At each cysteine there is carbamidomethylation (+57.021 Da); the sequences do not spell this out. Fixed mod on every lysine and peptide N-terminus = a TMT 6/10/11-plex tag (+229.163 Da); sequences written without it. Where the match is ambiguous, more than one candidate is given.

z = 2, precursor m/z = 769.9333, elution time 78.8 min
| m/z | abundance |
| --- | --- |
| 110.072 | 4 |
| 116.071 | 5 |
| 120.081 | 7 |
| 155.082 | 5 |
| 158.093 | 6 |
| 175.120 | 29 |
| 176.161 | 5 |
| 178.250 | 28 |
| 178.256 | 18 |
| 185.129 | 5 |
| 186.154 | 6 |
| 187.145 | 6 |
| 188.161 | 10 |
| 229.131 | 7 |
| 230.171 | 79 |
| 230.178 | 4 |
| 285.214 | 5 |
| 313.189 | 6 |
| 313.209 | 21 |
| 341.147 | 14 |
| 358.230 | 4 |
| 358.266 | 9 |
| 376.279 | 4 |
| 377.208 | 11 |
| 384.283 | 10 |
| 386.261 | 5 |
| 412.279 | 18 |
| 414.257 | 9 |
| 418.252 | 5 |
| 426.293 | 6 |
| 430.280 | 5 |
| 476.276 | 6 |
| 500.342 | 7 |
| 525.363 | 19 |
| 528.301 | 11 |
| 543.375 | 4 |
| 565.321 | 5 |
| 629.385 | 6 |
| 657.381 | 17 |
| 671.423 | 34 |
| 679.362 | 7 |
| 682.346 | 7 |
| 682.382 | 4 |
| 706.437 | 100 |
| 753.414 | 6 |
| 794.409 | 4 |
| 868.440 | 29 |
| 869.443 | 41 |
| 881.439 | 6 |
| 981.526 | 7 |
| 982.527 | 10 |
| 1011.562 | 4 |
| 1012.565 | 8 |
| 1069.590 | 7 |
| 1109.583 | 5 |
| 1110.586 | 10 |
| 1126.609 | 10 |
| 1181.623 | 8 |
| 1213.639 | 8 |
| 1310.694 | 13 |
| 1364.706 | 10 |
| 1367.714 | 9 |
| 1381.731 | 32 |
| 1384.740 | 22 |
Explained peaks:
- 158.093: y1-NH3
- 175.120: y1
- 229.131: y2-NH3
- 230.171: intact tag
- 386.261: a2
- 414.257: b2
- 430.280: y4
- 528.301: b4
- 671.423: y6
- 682.382: b6
- 753.414: b7
- 868.440: b8
- 981.526: b9
- 1011.562: y10
- 1109.583: b10
Peptide matches:
#1 PSGGPGADIQALAR (prob. 99%)
PTMs: only the fixed ones | Calculated mass: 1537.8415 Da | Precursor error: +6.8 ppm | Order not fixed by the main ion series: P1-S2, P5-G6, A11-A13

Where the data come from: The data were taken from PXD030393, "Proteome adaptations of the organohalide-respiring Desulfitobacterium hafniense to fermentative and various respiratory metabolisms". Sample origin: Desulfitobacterium hafniense DCB-2. Digested with trypsin. Recorded with HCD fragmentation (instrument: Orbitrap Fusion Lumos).